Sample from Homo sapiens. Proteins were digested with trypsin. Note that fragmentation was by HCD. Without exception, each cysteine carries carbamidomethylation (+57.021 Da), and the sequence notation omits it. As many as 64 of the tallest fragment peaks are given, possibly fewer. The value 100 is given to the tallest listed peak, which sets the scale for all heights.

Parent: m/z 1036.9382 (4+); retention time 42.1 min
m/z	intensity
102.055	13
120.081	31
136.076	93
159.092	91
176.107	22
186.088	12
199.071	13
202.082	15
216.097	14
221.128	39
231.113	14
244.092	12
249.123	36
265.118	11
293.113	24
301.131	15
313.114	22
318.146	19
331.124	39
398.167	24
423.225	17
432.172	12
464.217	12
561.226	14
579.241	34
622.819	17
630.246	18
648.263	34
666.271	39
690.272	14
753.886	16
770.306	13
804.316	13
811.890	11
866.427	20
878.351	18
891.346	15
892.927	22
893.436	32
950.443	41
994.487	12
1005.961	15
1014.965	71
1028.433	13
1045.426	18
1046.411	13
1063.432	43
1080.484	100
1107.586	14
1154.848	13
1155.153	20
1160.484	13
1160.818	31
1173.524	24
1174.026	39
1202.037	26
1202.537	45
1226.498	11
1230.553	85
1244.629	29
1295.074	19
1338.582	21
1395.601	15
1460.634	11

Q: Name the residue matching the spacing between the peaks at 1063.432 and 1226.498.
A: Between the peaks lies a gap of 163.066, matching tyrosine (Y), for which the residue mass is 163.063.

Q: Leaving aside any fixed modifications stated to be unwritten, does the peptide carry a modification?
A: None to report.

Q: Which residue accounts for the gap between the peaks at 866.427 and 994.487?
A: The two peaks differ by 128.060; this matches glutamine (Q), residue mass 128.059.

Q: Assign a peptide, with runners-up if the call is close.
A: FTSQDSPDGQYENSEGGWMEDYDYVHLQGKEEFEK
Match confidence: 0.99

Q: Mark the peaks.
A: immonium E = 102.055, immonium F = 120.081, immonium Y = 136.076, immonium W = 159.092, internal GQ = 186.088, internal NS = 202.082, internal SQ = 216.097, a2 = 221.128, b2-H2O = 231.113, internal QD = 244.092, b2 = 249.123, internal YE-CO = 265.118, internal YE = 293.113, internal GGW = 301.131, internal SQD-H2O = 313.114, b3-H2O = 318.146, internal SQD = 331.124, internal PDGQ = 398.167, y3 = 423.225, internal TSQD = 432.172, b4 = 464.217, b5-H2O = 561.226, b5 = 579.241, y10 2+ = 622.819, b6-H2O = 648.263, b6 = 666.271, internal PDGQYE = 690.272, y12 2+ = 753.886, y7 = 866.427, b8 = 878.351, y14 2+ = 892.927, y14 2+ 13C = 893.436, y15 2+ = 950.443, y8 = 994.487, y16-H2O 2+ = 1005.961, y16 2+ = 1014.965, b10-H2O = 1045.426, b10-NH3 = 1046.411, b10 = 1063.432, y17 2+ = 1080.484, y29 3+ = 1160.484, y29 3+ 13C = 1160.818, y18 2+ = 1173.524, y18 2+ 13C = 1174.026, y19 2+ = 1202.037, y19 2+ 13C = 1202.537, b11 = 1226.498, y20 2+ = 1230.553, y10 = 1244.629, y21 2+ = 1295.074, y22 2+ = 1338.582, y23 2+ = 1395.601